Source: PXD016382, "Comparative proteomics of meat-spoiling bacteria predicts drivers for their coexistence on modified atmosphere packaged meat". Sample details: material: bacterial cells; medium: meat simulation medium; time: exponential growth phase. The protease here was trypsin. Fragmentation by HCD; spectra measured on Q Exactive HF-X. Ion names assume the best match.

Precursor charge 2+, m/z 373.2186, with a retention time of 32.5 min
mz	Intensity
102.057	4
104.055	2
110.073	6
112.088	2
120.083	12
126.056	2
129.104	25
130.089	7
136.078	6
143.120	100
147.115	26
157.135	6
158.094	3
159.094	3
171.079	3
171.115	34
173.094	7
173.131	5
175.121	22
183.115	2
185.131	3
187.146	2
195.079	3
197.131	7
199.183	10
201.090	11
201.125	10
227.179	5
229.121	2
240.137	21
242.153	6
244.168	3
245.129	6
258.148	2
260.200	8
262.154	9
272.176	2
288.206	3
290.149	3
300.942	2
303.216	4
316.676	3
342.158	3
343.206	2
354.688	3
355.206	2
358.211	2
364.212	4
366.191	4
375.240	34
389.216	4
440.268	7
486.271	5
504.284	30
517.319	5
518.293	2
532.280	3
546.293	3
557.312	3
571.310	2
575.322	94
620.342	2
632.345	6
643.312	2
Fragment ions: 175.121 (y1); 262.154 (y2); 375.240 (y3); 504.284 (y4); 575.322 (y5); 171.115 (b2); 242.153 (b3); 158.094 (y1-NH3); 245.129 (y2-NH3); 358.211 (y3-NH3); 486.271 (y4-H2O); 557.312 (y5-H2O); 143.120 (a2); 364.212 (parent-H2O++); 157.135 (internal LA-CO); 173.094 (internal AE-CO); 173.131 (internal IS-CO); 183.115 (internal IS-H2O); 185.131 (internal LA); 201.090 (internal AE); 201.125 (internal IS); 102.057 (imm(E)); 112.088 (imm(R-NH3))
Sequences that fit:
  GLAEISR (fair, 80%)